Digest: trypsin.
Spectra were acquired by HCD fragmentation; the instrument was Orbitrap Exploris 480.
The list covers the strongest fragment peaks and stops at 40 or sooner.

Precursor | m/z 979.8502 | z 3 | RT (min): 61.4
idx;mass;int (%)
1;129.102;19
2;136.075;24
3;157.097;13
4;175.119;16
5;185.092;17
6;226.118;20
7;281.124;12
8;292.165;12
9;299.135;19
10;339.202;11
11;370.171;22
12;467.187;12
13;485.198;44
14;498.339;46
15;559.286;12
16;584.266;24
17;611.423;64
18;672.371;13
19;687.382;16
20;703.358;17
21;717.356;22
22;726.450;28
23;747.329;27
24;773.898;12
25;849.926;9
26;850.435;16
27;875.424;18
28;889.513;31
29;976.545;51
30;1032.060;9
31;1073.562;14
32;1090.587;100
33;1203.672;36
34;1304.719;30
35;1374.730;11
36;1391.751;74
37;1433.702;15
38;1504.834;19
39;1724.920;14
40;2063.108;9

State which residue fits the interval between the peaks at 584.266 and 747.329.
The separation is 163.063, consistent with tyrosine (Y) at residue mass 163.063.

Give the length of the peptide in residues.
It has 26 residues.

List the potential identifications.
PSNADVYKPQLGYISTLNSYDLPILR
Estimated confidence: confident

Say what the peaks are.
136.08 -> Y immonium | 157.10 -> a2 | 175.12 -> y1 | 185.09 -> b2 | 226.12 -> PQ internal | 281.12 -> b3-H2O | 292.17 -> YK internal | 299.14 -> b3 | 339.20 -> PQL internal | 370.17 -> b4 | 467.19 -> b5-H2O | 485.20 -> b5 | 498.34 -> y4 | 559.29 -> PQLGY internal | 584.27 -> b6 | 611.42 -> y5 | 672.37 -> PQLGYI internal | 717.36 -> b13++ | 726.45 -> y6 | 747.33 -> b7 | 773.90 -> b14++ | 875.42 -> b8 | 889.51 -> y7 | 976.55 -> y8 | 1032.06 -> y18++ | 1073.56 -> y9-NH3 | 1090.59 -> y9 | 1203.67 -> y10 | 1304.72 -> y11 | 1374.73 -> y12-NH3 | 1391.75 -> y12 | 1433.70 -> b13 | 1504.83 -> y13 | 1724.92 -> y15 | 2063.11 -> y18

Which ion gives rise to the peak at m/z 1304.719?
m/z 1304.719 corresponds to y11, i.e. the last 11 residues (TLNSYDLPILR), charge 1+.

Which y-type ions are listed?
y1, y4, y5, y6, y7, y8, y9, y10, y11, y12, y13, y15 and y18.